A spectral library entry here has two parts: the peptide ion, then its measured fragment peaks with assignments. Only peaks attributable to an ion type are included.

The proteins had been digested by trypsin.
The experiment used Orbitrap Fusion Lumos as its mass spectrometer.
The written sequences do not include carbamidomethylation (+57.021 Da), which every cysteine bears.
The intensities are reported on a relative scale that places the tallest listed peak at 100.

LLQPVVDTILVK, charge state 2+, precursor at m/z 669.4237
101.071 38 Imm-Q
129.102 5 y1-H2O
130.086 4 y1-NH3
147.112 9 y1
169.133 5 PV-CO internal
197.128 6 PV internal
199.180 45 a2
227.175 21 b2
242.149 8 LQ internal
246.181 6 y2
296.197 7 PVV internal
355.234 7 b3
359.265 7 y3
411.221 14 PVVD internal
443.248 4 DTIL internal
472.348 6 y4
512.272 11 PVVDT internal
573.396 9 y5
625.353 13 PVVDTI internal
688.420 20 y6
787.491 19 y7
848.485 4 b8-H2O
886.557 9 y8
983.612 100 y9
1093.659 41 y10-H2O
1094.643 13 y10-NH3
ID confidence: high, 99%